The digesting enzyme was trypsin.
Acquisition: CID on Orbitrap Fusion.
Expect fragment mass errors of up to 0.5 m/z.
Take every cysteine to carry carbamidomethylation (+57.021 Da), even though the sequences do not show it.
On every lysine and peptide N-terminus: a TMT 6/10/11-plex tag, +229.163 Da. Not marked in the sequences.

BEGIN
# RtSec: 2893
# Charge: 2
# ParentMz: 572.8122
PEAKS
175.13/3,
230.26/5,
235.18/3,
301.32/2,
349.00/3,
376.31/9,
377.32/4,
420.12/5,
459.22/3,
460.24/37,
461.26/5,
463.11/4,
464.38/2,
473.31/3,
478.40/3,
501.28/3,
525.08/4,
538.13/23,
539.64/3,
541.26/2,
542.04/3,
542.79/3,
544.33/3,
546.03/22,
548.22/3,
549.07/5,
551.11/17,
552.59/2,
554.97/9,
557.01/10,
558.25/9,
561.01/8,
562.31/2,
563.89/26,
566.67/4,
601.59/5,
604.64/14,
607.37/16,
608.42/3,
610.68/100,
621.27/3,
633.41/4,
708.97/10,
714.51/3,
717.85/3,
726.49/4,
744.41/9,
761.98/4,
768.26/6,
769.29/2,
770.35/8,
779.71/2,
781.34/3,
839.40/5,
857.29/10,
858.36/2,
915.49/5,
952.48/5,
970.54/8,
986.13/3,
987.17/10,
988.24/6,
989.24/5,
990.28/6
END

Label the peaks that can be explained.
175.13 (y1), 538.13 (y4), 768.26 (y6), 478.40 (b2), 607.37 (b3), 770.35 (b4), 857.29 (b5), 970.54 (b6), 460.24 (b2-18), 839.40 (b5-18), 952.48 (b6-18), 563.89 (parent-18(2+)), 461.26 (b2-18 M+1), 608.42 (b3 M+1), 769.29 (y6 M+1), 858.36 (b5 M+1)

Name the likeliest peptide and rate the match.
{"FTEYSLR": "near certain"}

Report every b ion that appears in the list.
b2, b3, b4, b5 and b6.

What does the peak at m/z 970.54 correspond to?
m/z 970.54 = b6; the first 6 residues (FTEYSL), charge 1+.